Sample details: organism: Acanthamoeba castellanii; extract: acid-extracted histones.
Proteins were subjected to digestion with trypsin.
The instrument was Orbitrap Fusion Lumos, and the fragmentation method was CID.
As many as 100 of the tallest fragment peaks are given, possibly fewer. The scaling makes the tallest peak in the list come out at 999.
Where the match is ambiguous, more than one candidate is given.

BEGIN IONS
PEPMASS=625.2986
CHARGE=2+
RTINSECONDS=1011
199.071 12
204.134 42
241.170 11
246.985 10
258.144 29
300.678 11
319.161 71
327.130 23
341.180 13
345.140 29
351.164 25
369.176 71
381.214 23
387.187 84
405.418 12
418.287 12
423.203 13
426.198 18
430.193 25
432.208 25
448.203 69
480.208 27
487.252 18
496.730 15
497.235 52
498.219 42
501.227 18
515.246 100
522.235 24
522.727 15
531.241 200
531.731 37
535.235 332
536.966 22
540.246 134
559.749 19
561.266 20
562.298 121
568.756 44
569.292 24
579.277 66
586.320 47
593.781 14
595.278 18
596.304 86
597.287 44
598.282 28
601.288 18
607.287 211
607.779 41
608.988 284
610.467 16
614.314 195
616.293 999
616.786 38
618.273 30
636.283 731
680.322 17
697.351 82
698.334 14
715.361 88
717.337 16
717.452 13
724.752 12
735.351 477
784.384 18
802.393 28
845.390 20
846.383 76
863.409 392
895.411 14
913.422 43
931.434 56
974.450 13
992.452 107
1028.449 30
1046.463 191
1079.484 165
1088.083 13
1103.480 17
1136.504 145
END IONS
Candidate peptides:
#1 LGSEQVTSEDGK (near certain, 99%)
PTMs: none; Elemental formula: C50H84N14O23; Matched intensity: 82%; Cleavages seen: 11 of 11; Protein: DNA/RNA-binding protein Alba (albA, A0A060HMU9); Position in protein: 76-87
Fragment ions: 616.293 -> prec-H2O^2; 636.283 -> y6; 735.351 -> y7; 863.409 -> y8; 535.235 -> y5; 531.241 -> y10-H2O^2; 614.314 -> b6; 1046.463 -> b10; 1079.484 -> y10; 1136.504 -> y11; 540.246 -> y10^2; 992.452 -> y9; 515.246 -> b5; 715.361 -> b7; 596.304 -> b6-H2O; 387.187 -> b4; 697.351 -> b7-H2O; 846.383 -> y8-NH3; 369.176 -> b4-H2O; 319.161 -> y3; 448.203 -> y4; 931.434 -> b9; 497.235 -> b5-H2O; 586.320 -> a6; 568.756 -> y11^2; 597.287 -> b6-NH3; 913.422 -> b9-H2O; 204.134 -> y2; 498.219 -> b5-NH3; 616.786 -> prec-NH3^2; 531.731 -> y10-NH3^2; 618.273 -> y6-H2O; 1028.449 -> b10-H2O; 258.144 -> b3; 345.140 -> int SEQ; 802.393 -> b8; 430.193 -> y4-H2O; 432.208 -> y8^2; 327.130 -> int SEQ-H2O; 559.749 -> y11-H2O^2; 487.252 -> a5; 784.384 -> b8-H2O; 1103.480 -> b11; 717.337 -> y7-H2O; 496.730 -> y9^2; 698.334 -> b7-NH3; 423.203 -> y8-H2O^2; 974.450 -> y9-H2O